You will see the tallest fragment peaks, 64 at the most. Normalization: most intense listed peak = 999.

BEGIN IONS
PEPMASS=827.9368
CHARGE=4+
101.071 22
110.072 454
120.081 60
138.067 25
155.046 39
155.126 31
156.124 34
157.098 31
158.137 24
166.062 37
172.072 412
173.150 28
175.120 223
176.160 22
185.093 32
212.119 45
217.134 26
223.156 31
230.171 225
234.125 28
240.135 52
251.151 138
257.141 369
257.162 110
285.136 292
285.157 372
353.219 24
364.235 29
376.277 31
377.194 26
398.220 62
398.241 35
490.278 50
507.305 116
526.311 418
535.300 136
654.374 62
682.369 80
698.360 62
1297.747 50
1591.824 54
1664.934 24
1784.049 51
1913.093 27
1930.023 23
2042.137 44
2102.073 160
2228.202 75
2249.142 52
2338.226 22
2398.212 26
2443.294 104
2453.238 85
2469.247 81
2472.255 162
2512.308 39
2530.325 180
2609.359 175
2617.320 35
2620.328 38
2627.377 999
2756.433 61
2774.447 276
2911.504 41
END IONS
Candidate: GNLLHFPSSQGEEEK(tmt)EK(tmt)LEGDHTIR
Probability: 99%
Molecular formula: C138[13C]8H232N38[15N]2O47; Mass error: -0.7 ppm; Matched intensity: 83%; Cleavages seen: 15 of 24; Source protein: TP53-binding protein 1 (TP53BP1, Q12888); Residues: 1060-1084; Species: Homo sapiens
Labelled peaks: 175.120 -> y1 | 526.311 -> y4 | 698.360 -> y6 | 1297.747 -> y9 | 1784.049 -> y11 | 1913.093 -> y12 | 2042.137 -> y13 | 2228.202 -> y15 | 2443.294 -> y17 | 2530.325 -> y18 | 2627.377 -> y19 | 2774.447 -> y20 | 2911.504 -> y21 | 172.072 -> b2 | 285.157 -> b3 | 398.241 -> b4 | 535.300 -> b5 | 682.369 -> b6 | 2512.308 -> y18-H2O | 2609.359 -> y19-H2O | 2756.433 -> y20-H2O | 155.046 -> b2-NH3 | 257.162 -> a3 | 507.305 -> a5 | 654.374 -> a6 | 157.098 -> internal PS-CO | 185.093 -> internal PS | 223.156 -> internal LH-CO | 251.151 -> internal LH | 257.141 -> internal HF-CO | 285.136 -> internal HF | 364.235 -> internal LLH | 398.220 -> internal LHF | 101.071 -> imm(Q) | 110.072 -> imm(H) | 120.081 -> imm(F) | 230.171 -> intact tag

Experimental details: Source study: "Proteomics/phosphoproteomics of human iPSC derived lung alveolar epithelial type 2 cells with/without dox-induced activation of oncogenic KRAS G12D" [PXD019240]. The sample was obtained from Homo sapiens. The sample: strain: iPSC line with NKX2-1 GFP and SFTPC tdTomato reporters; material: iPSC-derived alveolar epithelial type 2 cells; genotype: doxycycline-inducible KRAS G12D in AAVS1; extract: whole proteome; tmt mix: doxycycline vs vehicle. Digestion enzyme: trypsin. Instrument | Q Exactive HF-X. Fragment m/z values are singly charged equivalents where a charge could be assigned, and as recorded otherwise.